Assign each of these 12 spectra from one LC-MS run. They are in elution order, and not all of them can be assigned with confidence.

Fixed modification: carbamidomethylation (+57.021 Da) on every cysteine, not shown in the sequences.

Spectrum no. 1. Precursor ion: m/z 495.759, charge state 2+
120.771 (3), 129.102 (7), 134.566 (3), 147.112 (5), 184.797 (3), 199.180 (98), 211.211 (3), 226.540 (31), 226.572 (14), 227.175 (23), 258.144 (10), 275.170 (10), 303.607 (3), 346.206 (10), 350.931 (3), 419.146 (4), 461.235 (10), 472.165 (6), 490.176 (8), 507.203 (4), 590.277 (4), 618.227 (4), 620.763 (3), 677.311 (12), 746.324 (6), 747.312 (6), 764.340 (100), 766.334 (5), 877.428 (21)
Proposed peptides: {"IISSQ[Deamidated]DAQK": "99%"}
Chemical formula: C41H71N11O17
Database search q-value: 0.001
What each peak is: y1-H2O at 129.102 | y1 at 147.112 | a2 at 199.180 | b2 at 227.175 | y2-NH3 at 258.144 | y2 at 275.170 | y3 at 346.206 | y4 at 461.235 | y5 at 590.277 | y6 at 677.311 | y7-H2O at 746.324 | y7-NH3 at 747.312 | y7 at 764.340 | y8 at 877.428

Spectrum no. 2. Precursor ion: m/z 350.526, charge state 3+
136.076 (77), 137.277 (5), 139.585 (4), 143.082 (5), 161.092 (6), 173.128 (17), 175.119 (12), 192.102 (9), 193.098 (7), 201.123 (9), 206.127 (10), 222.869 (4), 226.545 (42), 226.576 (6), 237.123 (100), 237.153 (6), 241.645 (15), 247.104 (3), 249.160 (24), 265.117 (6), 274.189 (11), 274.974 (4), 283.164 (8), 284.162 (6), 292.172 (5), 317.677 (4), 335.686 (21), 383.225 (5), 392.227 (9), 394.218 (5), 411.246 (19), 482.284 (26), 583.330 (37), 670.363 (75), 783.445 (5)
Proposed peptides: {"TYLSTAHVR selected as M+2": "99%"}
Chemical formula: C46H74N14O14
What each peak is: imm. Y at 136.076 | int LS-CO at 173.128 | y1 at 175.119 | int LS at 201.123 | y3^2+ at 206.127 | a2 at 237.123 | y4^2+ at 241.645 | b2 at 265.117 | y2 at 274.189 | y5-H2O^2+ at 283.164 | y5^2+ at 292.172 | y6^2+ at 335.686 | y7-H2O^2+ at 383.225 | y7^2+ at 392.227 | y3-NH3 at 394.218 | y3 at 411.246 | y4 at 482.284 | y5 at 583.330 | y6 at 670.363 | y7 at 783.445

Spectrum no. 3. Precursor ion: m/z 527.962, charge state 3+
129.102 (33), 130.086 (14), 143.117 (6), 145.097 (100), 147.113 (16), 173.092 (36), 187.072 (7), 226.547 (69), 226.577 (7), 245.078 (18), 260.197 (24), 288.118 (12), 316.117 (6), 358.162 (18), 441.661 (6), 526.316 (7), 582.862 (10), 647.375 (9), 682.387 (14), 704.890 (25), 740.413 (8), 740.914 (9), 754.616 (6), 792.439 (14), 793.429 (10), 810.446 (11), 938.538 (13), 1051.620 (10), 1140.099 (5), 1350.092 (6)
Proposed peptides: {"TADELIKQHGVELK selected as M+1": "99%"}
Chemical formula: C69H117N19O23
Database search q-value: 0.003
What each peak is: y1-H2O at 129.102 | y1-NH3 at 130.086 | a2 at 145.097 | y1 at 147.113 | b2 at 173.092 | int AD at 187.072 | int DE at 245.078 | y2 at 260.197 | b3 at 288.118 | int DEL at 358.162 | y9^2+ at 526.316 | y10^2+ at 582.862 | y11^2+ at 647.375 | y6 at 682.387 | y12^2+ at 704.890 | y13^2+ at 740.413 | y13^2+ M+1 at 740.914 | y7-H2O at 792.439 | y7-NH3 at 793.429 | y7 at 810.446 | y8 at 938.538 | y9 at 1051.620

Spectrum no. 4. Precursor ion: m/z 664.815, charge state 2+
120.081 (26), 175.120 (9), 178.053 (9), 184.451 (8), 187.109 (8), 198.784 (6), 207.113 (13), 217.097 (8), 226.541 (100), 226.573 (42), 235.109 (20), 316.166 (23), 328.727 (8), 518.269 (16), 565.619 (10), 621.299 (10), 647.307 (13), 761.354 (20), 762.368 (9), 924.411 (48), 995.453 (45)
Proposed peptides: {"FSVAYNQ[Deamidated]GNTAR": "95%"}
Chemical formula: C57H85N17O20
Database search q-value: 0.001
What each peak is: imm. F at 120.081 | y1 at 175.120 | int SV at 187.109 | a2 at 207.113 | b2-H2O at 217.097 | b2 at 235.109 | b3-H2O at 316.166 | y5 at 518.269 | y6 at 647.307 | y7 at 761.354 | y8 at 924.411 | y9 at 995.453

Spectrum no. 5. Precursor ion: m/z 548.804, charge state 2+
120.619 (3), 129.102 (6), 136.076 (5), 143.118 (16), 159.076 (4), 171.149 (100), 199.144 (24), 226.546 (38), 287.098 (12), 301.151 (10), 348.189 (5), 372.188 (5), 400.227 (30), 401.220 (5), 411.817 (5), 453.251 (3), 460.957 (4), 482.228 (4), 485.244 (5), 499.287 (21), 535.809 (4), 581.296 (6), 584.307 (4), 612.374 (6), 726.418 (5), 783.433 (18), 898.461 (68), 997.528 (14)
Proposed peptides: {"VVDGNIVVN[Ammonia-loss]GK": "75%"}
What each peak is: y1-H2O at 129.102 | a2 at 171.149 | b2 at 199.144 | int DGN at 287.098 | y3 at 301.151 | b5 at 485.244 | y5 at 499.287 | b6-NH3 at 581.296 | y6 at 612.374 | y7 at 726.418 | y8 at 783.433 | y9 at 898.461 | y10 at 997.528

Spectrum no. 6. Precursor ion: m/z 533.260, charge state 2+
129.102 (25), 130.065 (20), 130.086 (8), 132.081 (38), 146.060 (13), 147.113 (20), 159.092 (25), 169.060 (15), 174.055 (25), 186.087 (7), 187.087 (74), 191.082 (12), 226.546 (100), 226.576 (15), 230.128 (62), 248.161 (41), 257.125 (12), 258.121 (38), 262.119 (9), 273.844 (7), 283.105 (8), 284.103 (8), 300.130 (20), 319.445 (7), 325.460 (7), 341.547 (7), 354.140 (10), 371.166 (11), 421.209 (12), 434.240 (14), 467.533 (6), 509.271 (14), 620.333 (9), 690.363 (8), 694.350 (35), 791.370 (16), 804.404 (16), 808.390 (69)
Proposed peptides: {"AWNGQAW[Trp->Kynurenin]TK": "70%"}
What each peak is: y1-H2O at 129.102 | y1-NH3 at 130.086 | y1 at 147.113 | imm. W at 159.092 | int GQ at 186.087 | a2 at 230.128 | y2 at 248.161 | int GQA at 257.125 | b2 at 258.121 | int AW[Trp->Kynurenin] at 262.119 | int NGQ at 300.130 | int NGQA at 371.166 | y3-NH3 at 421.209 | y4 at 509.271 | y6 at 694.350 | y7-NH3 at 791.370 | y7 at 808.390

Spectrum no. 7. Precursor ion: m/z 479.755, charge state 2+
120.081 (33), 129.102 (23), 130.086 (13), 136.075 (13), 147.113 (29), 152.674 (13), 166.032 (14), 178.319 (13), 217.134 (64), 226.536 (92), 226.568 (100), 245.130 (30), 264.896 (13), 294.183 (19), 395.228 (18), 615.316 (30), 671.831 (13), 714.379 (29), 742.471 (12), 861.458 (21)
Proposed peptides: {"PFVGYTFK": "99%"}
Chemical formula: C49H67N9O11
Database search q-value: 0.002
What each peak is: imm. F at 120.081 | y1-H2O at 129.102 | y1-NH3 at 130.086 | imm. Y at 136.075 | y1 at 147.113 | a2 at 217.134 | b2 at 245.130 | y2 at 294.183 | y3 at 395.228 | y5 at 615.316 | y6 at 714.379 | y7 at 861.458

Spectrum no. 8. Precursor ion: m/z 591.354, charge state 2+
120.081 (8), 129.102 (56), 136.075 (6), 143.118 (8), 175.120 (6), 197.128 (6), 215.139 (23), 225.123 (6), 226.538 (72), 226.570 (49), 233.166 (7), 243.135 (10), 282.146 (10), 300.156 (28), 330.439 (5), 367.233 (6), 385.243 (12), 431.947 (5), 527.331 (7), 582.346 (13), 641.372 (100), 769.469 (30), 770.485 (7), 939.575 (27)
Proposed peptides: {"EIGIKPAGLGAR": "90%"}
Chemical formula: C52H92N16O15
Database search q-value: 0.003
What each peak is: y1 at 175.120 | a2 at 215.139 | b2-H2O at 225.123 | b2 at 243.135 | b3-H2O at 282.146 | b3 at 300.156 | y8^2+ at 385.243 | precursor-H2O^2+ at 582.346 | y7 at 641.372 | y8 at 769.469 | y10 at 939.575

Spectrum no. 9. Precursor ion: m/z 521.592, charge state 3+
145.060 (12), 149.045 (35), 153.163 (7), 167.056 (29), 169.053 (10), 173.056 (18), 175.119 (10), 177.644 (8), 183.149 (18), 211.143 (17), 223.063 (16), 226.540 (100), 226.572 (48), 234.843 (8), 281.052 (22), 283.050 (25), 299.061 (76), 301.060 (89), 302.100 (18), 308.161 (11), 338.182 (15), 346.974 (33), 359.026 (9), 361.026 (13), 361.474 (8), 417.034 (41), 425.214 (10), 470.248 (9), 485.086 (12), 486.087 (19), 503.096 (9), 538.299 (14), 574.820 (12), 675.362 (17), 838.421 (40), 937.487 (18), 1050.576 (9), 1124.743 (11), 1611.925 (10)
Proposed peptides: {"N[Deamidated]GENPLVYHIYSR": "90%"}
Chemical formula: C70H103N19O22
What each peak is: a2 at 145.060 | b2 at 173.056 | y1 at 175.119 | b3 at 302.100 | y5^2+ at 338.182 | y3 at 425.214 | y4 at 538.299 | y5 at 675.362 | y6 at 838.421 | y7 at 937.487 | y8 at 1050.576

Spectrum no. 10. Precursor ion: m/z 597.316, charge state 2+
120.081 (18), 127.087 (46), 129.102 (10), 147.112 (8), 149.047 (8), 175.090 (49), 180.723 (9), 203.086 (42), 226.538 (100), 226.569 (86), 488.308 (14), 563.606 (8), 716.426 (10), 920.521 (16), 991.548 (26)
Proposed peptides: {"AMAGFEVVELK": "99%"}
Chemical formula: C54H88N12O16S
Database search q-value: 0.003
What each peak is: imm. F at 120.081 | y1-H2O at 129.102 | y1 at 147.112 | a2 at 175.090 | b2 at 203.086 | y4 at 488.308 | y6 at 716.426 | y8 at 920.521 | y9 at 991.548

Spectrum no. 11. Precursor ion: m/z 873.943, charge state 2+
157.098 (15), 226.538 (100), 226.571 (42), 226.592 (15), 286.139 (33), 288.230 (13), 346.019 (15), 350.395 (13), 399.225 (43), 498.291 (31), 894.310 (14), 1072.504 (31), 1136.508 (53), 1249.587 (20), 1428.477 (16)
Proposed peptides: {"GVELVIPTDAVCAQKM[Oxidation]": "90%"}
Chemical formula: C74H127N19O25S2
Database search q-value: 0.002
What each peak is: b2 at 157.098 | b3 at 286.139 | b4 at 399.225 | b5 at 498.291 | y10-CH4SO at 1072.504 | y10 at 1136.508 | y11 at 1249.587

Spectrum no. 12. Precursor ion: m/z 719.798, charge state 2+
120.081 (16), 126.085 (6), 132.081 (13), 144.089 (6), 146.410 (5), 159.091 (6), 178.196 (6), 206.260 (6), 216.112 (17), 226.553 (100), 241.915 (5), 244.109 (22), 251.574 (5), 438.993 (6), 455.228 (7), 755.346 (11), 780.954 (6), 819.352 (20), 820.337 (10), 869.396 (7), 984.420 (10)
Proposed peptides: {"GWFDNPM[Oxidation]RPGMD": "30%", "GWFDNPMRPGM[Oxidation]D": "25%"}
What each peak is under the best match: imm. F at 120.081 | imm. W at 159.091 | a2 at 216.112 | b2 at 244.109 | y7-CH4SO at 755.346 | y7 at 819.352 | y8-CH4SO at 869.396 | y9-CH4SO at 984.420

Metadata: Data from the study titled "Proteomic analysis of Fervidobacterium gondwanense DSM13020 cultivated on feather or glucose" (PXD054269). Organism(s): Fervidobacterium gondwanense DSM 13020. Digestion of the proteins employed trypsin. Spectra were acquired on Orbitrap Exploris 480.